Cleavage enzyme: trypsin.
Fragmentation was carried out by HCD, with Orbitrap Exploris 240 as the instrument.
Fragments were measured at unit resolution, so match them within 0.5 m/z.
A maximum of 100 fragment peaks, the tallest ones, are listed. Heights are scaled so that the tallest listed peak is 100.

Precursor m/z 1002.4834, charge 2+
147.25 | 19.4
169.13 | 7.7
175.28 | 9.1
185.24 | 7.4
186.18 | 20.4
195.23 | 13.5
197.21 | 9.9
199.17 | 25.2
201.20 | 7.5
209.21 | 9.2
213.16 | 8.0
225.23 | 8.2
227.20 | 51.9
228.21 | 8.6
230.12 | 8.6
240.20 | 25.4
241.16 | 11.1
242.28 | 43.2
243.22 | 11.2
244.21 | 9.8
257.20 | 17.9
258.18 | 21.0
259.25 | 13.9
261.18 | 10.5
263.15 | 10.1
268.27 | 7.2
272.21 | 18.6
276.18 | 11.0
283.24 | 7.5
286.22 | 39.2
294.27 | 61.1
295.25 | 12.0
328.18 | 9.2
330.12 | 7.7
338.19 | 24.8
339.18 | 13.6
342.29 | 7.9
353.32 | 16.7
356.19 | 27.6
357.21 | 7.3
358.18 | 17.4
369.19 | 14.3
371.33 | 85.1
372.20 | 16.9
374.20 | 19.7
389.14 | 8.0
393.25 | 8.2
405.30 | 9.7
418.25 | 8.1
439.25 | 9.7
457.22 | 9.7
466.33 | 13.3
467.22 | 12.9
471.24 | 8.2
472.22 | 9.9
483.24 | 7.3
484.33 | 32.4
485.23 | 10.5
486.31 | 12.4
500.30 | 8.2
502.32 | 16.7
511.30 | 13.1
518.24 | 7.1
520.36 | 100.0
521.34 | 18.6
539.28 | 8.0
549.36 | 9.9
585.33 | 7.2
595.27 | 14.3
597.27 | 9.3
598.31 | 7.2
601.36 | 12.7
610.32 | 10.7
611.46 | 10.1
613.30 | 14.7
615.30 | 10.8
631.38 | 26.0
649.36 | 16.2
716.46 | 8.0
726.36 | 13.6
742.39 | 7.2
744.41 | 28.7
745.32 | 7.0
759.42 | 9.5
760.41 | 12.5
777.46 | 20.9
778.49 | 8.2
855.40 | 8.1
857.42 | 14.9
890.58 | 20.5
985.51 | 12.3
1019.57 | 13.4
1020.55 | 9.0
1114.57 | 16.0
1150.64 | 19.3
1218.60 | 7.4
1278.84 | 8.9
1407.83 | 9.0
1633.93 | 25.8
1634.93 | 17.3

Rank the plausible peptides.
LKEPEEQMEIQEPEFK (confidence 99%)

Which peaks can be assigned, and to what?
147.25 [y1], 225.23 [b2-NH3], 242.28 [b2], 276.18 [y2-H2O], 294.27 [y2], 353.32 [b3-H2O], 371.33 [b3], 372.20 [b3 13C], 405.30 [y3-H2O], 484.33 [b8-H2O^2], 502.32 [y4-H2O], 520.36 [y4], 521.34 [y4 13C], 597.27 [b5], 649.36 [y5], 726.36 [b6], 759.42 [y6-H2O], 777.46 [y6], 778.49 [y6 13C], 890.58 [y7], 985.51 [b8], 1019.57 [y8], 1020.55 [y8 13C], 1114.57 [b9], 1150.64 [y9], 1278.84 [y10], 1407.83 [y11], 1633.93 [y13], 1634.93 [y13 13C]

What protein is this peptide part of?
Titin (LOC724192, A0A7M7FXL2), residues 1432 to 1447.